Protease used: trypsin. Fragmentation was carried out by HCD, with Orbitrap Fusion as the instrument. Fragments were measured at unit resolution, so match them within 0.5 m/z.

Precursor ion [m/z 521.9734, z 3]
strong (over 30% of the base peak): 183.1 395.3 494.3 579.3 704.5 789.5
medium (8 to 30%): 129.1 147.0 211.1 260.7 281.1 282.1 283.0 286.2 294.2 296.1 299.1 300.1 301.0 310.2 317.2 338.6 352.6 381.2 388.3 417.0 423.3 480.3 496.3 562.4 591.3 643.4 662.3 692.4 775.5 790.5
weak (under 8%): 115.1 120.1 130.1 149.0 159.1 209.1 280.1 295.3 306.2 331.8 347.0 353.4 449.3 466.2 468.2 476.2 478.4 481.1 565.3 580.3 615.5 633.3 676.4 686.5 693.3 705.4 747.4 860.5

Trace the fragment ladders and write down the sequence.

The precursor ion (m/z 521.9734, charge 3+) has a neutral mass of 1562.898 Da.

y-ion ladder, read starting at the C-terminus, from H2O plus a proton (19.018):
y1 147.0: +128.0 = K/Q
y2 294.2: +147.2 = F
y3 480.3: +186.1 = W
y4 579.3: +99.0 = V
y5 692.4: +113.1 = L/I
y6 789.5: +97.1 = P
y7 860.5: +71.0 = A
From the last y ion to the intact peptide (MH+): 703.4 = an unresolved gap

b-ion series, N-terminus onward, starting at 1.007 (a proton):
b? 423.3: +422.3 = an unresolved gap
b? 494.3: +71.0 = A
b? 591.3: +97.0 = P
b? 704.5: +113.2 = L/I
b? 775.5: +71.0 = A

Together the steps give [gap 422.3]APLAPLVWF(K/Q), with each open stretch written as its mass. Mass does not tell L from I, so L stands for either.

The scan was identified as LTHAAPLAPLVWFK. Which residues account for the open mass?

422.3 = LTHA (calculated 422.228)
Total: 1562.897 Da calculated, 1562.898 Da from the precursor.

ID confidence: 99%
Labelled peaks:
- 120.1: imm F
- 129.1: y1-H2O
- 147.0: y1
- 159.1: imm W
- 294.2: y2
- 296.1: b6++
- 388.3: b8++
- 395.3: y6++
- 423.3: b4
- 476.2: b5-H2O
- 480.3: y3
- 481.1: y3 13C
- 494.3: b5
- 579.3: y4
- 580.3: y4 13C
- 591.3: b6
- 686.5: b7-H2O
- 692.4: y5
- 693.3: y5 13C
- 704.5: b7
- 705.4: b7 13C
- 775.5: b8
- 789.5: y6
- 790.5: y6 13C
- 860.5: y7